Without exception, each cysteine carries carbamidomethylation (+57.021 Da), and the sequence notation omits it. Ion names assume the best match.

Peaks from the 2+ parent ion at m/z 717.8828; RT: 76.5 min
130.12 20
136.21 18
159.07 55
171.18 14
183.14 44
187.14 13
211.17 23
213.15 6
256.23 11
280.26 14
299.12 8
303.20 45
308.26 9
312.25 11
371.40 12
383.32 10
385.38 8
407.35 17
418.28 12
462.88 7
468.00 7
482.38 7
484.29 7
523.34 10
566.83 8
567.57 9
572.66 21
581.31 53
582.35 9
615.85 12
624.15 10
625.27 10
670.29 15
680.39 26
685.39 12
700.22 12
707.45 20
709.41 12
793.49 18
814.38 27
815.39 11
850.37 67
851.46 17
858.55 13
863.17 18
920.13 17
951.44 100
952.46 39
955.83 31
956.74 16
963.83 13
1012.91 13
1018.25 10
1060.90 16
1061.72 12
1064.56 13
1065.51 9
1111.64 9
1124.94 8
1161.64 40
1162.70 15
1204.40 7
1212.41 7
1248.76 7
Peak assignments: {"136.21": "Imm-Y", "159.07": "a_2", "187.14": "b_2", "256.23": "b_3-H2O", "303.20": "y_2", "418.28": "y_3", "484.29": "b_5", "581.31": "y_4", "582.35": "y_4 isotope", "680.39": "y_5", "793.49": "y_6", "850.37": "y_7", "851.46": "y_7 isotope", "951.44": "y_8", "952.46": "y_8 isotope", "1064.56": "y_9", "1065.51": "y_9 isotope", "1161.64": "y_10", "1162.70": "y_10 isotope", "1248.76": "y_11"}
Assignment: VSSPITGLVYDQR
Certainty: confident, 99%
Modified residues: none
Mass error: -0.3 ppm
Explained intensity: 49%
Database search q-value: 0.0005
Protein match: Protein deacetylase HDAC6 (hdac6, F8W4B7)
Protein positions: 439-451
Protein's organism: Danio rerio

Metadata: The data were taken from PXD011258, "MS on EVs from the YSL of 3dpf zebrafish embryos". The specimen is from Danio rerio. The sample: material: extracellular vesicles. The protease here was trypsin. For these measurements the instrument was LTQ Orbitrap and fragmentation was done by HCD. Expect fragment mass errors of up to 0.5 m/z.